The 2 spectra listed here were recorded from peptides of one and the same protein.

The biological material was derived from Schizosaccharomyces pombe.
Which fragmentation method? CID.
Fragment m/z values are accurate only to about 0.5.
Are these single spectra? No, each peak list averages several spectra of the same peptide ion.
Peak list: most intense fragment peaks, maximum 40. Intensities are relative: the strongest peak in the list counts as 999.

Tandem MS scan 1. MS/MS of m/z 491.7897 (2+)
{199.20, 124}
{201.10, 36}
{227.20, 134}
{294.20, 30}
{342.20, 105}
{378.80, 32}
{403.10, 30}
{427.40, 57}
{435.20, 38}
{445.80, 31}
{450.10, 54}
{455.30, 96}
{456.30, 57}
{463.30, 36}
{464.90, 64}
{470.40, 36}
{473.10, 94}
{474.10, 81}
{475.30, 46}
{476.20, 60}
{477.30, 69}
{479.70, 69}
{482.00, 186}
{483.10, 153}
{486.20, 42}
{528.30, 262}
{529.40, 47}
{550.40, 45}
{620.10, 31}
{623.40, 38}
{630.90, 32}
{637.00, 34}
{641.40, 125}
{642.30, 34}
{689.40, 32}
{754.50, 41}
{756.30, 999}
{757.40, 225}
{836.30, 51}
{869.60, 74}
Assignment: LLDIPHFK [secure]
Interpreted peaks:
{199.20, 124} a2
{201.10, 36} none
{227.20, 134} b2
{294.20, 30} y2
{342.20, 105} b3
{378.80, 32} y6^2
{403.10, 30} none
{427.40, 57} none
{435.20, 38} none
{445.80, 31} none
{450.10, 54} none
{455.30, 96} b4
{456.30, 57} none
{463.30, 36} none
{464.90, 64} none
{470.40, 36} none
{473.10, 94} none
{474.10, 81} none
{475.30, 46} none
{476.20, 60} none
{477.30, 69} none
{479.70, 69} none
{482.00, 186} none
{483.10, 153} none
{486.20, 42} none
{528.30, 262} y4
{529.40, 47} y4 M+1
{550.40, 45} none
{620.10, 31} none
{623.40, 38} y5-H2O
{630.90, 32} none
{637.00, 34} none
{641.40, 125} y5
{642.30, 34} y5 M+1
{689.40, 32} b6
{754.50, 41} none
{756.30, 999} y6
{757.40, 225} y6 M+1
{836.30, 51} none
{869.60, 74} y7

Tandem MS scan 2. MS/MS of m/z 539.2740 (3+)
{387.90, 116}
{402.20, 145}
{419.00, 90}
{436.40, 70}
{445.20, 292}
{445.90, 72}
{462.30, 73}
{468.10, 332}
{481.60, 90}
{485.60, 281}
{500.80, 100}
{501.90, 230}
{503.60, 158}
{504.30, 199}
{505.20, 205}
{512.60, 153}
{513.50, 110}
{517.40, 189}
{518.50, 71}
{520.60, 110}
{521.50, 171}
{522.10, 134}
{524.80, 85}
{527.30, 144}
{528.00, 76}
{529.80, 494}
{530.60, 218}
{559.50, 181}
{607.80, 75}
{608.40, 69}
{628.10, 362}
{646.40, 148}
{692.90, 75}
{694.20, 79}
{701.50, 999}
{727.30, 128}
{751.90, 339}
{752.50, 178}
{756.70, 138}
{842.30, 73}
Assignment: ITFHVEDKEDLNR [secure]
Interpreted peaks:
{387.90, 116} y6^2
{402.20, 145} y3
{419.00, 90} none
{436.40, 70} y7-H2O^2
{445.20, 292} y7^2
{445.90, 72} none
{462.30, 73} none
{468.10, 332} y11^3
{481.60, 90} none
{485.60, 281} none
{500.80, 100} none
{501.90, 230} none
{503.60, 158} none
{504.30, 199} none
{505.20, 205} none
{512.60, 153} none
{513.50, 110} none
{517.40, 189} y4
{518.50, 71} y4 M+1
{520.60, 110} none
{521.50, 171} none
{522.10, 134} none
{524.80, 85} none
{527.30, 144} none
{528.00, 76} none
{529.80, 494} none
{530.60, 218} none
{559.50, 181} y9^2
{607.80, 75} b10^2
{608.40, 69} none
{628.10, 362} y10^2
{646.40, 148} y5
{692.90, 75} none
{694.20, 79} none
{701.50, 999} y11^2
{727.30, 128} b6
{751.90, 339} y12^2
{752.50, 178} none
{756.70, 138} none
{842.30, 73} b7

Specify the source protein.
Zinc finger chaperone zpr1 (zpr1, O13724).

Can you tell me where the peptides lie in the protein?
ITFHVEDKEDLNR (90-102), LLDIPHFK (272-279).

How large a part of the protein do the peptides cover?
The protein has 459 residues and they cover 21 of them (5%).